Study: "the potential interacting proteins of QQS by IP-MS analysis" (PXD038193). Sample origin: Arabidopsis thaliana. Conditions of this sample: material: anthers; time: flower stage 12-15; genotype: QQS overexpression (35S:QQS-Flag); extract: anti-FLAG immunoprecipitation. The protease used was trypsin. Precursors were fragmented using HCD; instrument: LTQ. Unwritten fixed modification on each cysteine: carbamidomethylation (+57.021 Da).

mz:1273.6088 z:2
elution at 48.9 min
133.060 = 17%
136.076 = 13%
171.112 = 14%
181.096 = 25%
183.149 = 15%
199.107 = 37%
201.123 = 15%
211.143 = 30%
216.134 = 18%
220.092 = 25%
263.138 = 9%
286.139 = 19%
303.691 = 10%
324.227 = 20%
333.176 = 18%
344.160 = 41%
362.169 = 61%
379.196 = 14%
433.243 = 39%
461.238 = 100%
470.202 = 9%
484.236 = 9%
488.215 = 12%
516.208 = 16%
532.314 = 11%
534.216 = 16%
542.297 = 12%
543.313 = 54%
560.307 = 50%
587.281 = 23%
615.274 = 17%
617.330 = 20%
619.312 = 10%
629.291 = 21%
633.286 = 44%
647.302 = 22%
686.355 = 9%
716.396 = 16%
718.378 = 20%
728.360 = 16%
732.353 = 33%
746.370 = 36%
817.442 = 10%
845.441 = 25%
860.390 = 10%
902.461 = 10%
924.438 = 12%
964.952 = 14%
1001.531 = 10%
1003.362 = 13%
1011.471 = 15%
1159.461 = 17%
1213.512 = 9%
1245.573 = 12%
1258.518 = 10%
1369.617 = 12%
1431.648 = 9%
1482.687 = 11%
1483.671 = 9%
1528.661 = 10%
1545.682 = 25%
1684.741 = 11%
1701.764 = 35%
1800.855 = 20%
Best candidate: GDIPTYVVGVNADAYSHDEPIISN
Confidence: confident, 99%
PTMs: none; Molecular formula: C112H168N28O40; Specificity: one end was not made by the enzyme; Order not shown by the fragments: G1-I3, P4-T5, A12-D13, A14-Y15, H17-E19, P20-I21
Identified fragments: y1 (133.060), y2 (220.092), y3 (333.176), y5 (543.313), y8 (924.438), y9 (1011.471), y11 (1245.573), y13 (1431.648), y14 (1545.682), y16 (1701.764), y17 (1800.855), b3 (286.139), b5 (484.236), b6 (647.302), b7 (746.370), b8 (845.441), b9 (902.461), b10 (1001.531), y14-NH3 (1528.661), y16-NH3 (1684.741), b6-H2O (629.291), b7-H2O (728.360), a7 (718.378), a8 (817.442), PII internal (324.227), PTY-H2O internal (344.160), PTY internal (362.169), PTYV internal (461.238), PTYVV internal (560.307), PTYVVG internal (617.330), Imm-Y (136.076)